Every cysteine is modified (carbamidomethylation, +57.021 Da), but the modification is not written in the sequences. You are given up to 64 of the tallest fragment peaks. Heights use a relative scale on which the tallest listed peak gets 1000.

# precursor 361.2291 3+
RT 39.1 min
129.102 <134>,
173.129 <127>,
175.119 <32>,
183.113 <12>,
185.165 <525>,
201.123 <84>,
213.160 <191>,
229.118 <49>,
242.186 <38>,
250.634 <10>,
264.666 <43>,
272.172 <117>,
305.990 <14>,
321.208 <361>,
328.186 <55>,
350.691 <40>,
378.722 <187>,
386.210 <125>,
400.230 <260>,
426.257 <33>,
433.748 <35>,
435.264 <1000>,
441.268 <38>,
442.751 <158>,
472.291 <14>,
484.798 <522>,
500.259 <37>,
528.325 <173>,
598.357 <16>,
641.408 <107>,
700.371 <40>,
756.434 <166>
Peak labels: y1 +R at 175.119 | y2 +P at 272.172 | y3 +Q at 400.230 | y4 +K at 528.325 | y4²⁺ at 264.666 | y5 +L at 641.408 | y5²⁺ at 321.208 | y6 +D at 756.434 | y6²⁺ at 378.722 | y7²⁺ +L at 435.264 | y8²⁺ +V at 484.798 | b2 +LV at 213.160 | b4 +LD at 441.268 | y7-H2O²⁺ at 426.257 | a2 at 185.165 | internal LD-CO at 201.123 | internal LD at 229.118 | internal LK at 242.186 | internal VLD at 328.186
Call: LVLDLKQPR
Conf.: very high, 99%
Share of listed intensity explained: 84%
Source protein: Alpha-methylacyl-CoA racemase (AMACR, Q9UHK6)
Residues: 53-61
Protein's organism: Homo sapiens
Observed mass: 1080.665 Da
Order not fixed by the main ion series: none

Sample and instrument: The sample is from Homo sapiens. These are HCD spectra.